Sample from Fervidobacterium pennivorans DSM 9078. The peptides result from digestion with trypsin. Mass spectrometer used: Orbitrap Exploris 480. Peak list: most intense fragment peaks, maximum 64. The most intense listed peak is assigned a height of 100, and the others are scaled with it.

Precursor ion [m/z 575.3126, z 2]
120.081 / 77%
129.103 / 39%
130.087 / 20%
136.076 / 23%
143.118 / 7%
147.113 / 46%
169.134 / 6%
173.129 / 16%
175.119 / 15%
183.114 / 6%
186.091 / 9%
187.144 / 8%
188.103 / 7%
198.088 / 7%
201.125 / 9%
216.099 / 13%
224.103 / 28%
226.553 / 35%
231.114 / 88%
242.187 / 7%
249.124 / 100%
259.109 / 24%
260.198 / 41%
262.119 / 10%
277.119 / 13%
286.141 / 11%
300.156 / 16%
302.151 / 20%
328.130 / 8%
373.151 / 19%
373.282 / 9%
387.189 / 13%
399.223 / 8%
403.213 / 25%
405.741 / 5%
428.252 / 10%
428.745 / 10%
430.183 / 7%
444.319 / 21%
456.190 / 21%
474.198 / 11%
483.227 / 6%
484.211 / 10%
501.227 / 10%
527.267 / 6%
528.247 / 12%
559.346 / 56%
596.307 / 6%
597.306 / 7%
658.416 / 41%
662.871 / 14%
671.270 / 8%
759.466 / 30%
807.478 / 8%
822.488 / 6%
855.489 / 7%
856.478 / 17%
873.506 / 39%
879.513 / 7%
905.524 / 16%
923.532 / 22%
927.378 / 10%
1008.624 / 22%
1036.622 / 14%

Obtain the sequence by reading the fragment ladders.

The precursor ion (m/z 575.3126, charge 2+) has a neutral mass of 1148.611 Da.

y series (read from the C-terminus; start 19.018, water plus a proton):
y1 147.113: +128.095 = K
y2 260.198: +113.085 = L/I
y3 373.282: +113.084 = L/I
y4 444.319: +71.037 = A
y5 559.346: +115.027 = D
y6 658.416: +99.070 = V
y7 759.466: +101.050 = T
y8 873.506: +114.040 = N
The gap from the last y ion to the whole peptide (MH+) is 276.11, which corresponds to a gap consistent with E + F

From these steps alone: <276.11>NTVDALLK. L is written for L/I.

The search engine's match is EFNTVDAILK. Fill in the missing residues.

EF weighs 276.111, for the gap of 276.11.
Whole peptide: calculated 1148.608 Da, measured 1148.611.

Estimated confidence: 99%
What each peak is: 249.124 a2, 120.081 imm F, 559.346 y5, 147.113 y1, 658.416 y6, 260.198 y2, 129.103 y1-H2O, 873.506 y8, 759.466 y7, 259.109 b2-H2O, 444.319 y4, 130.087 y1-NH3, 373.151 b3-H2O, 856.478 y8-NH3, 173.129 TV-CO internal, 300.156 DAI internal, 387.189 TVDA internal, 277.119 b2, 216.099 NT internal, 474.198 b4-H2O, 286.141 VDA internal, 262.119 FN internal, 428.745 y8-NH3++, 428.252 y8-H2O++, 373.282 y3, 201.125 TV internal, 399.223 VDAI internal, 188.103 NT-CO internal, 855.489 y8-H2O, 242.187 y2-H2O, 198.088 NT-H2O internal, 183.114 TV-H2O internal